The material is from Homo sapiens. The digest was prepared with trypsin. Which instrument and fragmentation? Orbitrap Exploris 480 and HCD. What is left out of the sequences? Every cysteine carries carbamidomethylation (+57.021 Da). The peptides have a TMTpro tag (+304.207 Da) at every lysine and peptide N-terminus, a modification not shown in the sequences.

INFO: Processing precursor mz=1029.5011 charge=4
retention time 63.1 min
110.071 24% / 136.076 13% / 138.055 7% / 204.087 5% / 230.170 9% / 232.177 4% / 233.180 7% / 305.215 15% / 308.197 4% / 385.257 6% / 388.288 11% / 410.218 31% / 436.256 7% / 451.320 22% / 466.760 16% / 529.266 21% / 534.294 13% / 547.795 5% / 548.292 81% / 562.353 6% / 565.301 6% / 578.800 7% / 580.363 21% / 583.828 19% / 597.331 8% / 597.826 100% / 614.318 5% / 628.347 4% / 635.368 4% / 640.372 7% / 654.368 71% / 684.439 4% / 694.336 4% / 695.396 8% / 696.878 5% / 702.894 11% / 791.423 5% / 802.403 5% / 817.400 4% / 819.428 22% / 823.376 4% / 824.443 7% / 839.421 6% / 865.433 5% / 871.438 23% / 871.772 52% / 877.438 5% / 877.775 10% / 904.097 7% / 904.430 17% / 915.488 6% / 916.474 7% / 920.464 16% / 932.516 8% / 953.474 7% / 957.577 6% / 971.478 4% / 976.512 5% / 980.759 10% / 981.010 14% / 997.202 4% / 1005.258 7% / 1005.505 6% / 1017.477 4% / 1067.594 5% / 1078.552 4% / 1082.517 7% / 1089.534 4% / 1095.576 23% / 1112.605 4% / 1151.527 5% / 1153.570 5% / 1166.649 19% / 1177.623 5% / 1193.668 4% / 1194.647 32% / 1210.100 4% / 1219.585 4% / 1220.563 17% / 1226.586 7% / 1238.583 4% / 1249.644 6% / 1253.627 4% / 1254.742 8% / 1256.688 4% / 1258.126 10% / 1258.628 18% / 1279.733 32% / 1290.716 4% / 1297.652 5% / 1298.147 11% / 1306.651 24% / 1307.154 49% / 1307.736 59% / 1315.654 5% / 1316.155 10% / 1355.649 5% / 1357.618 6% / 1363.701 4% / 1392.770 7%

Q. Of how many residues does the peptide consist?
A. Residues: 25.

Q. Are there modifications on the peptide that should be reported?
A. Yes, record phosphorylation on S18 and phosphorylation on S19.

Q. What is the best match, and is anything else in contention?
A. RENDLYVLPPLQEEEKHS(ph)S(ph)EEEDEK (confidence 0.99)

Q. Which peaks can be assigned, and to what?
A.
* 110.071 = Imm-H
* 136.076 = Imm-Y
* 305.215 = intact tag
* 308.197 = int LPP
* 410.218 = b_4++
* 436.256 = int PPLQ
* 451.320 = y_1
* 466.760 = b_5++
* 548.292 = b_6++
* 562.353 = y_2-H2O
* 565.301 = int PPLQE
* 580.363 = y_2
* 597.826 = b_7++
* 654.368 = b_8++
* 694.336 = int PPLQEE
* 695.396 = y_3
* 702.894 = b_9++
* 802.403 = b_4-NH3
* 819.428 = b_4
* 915.488 = b_5-NH3
* 932.516 = b_5
* 953.474 = y_5
* 1078.552 = b_6-NH3
* 1082.517 = y_6
* 1095.576 = b_6
* 1166.649 = a_7
* 1177.623 = b_7-NH3
* 1194.647 = b_7
* 1279.733 = a_8
* 1307.736 = b_8
* 1355.649 = y_17-H3PO4++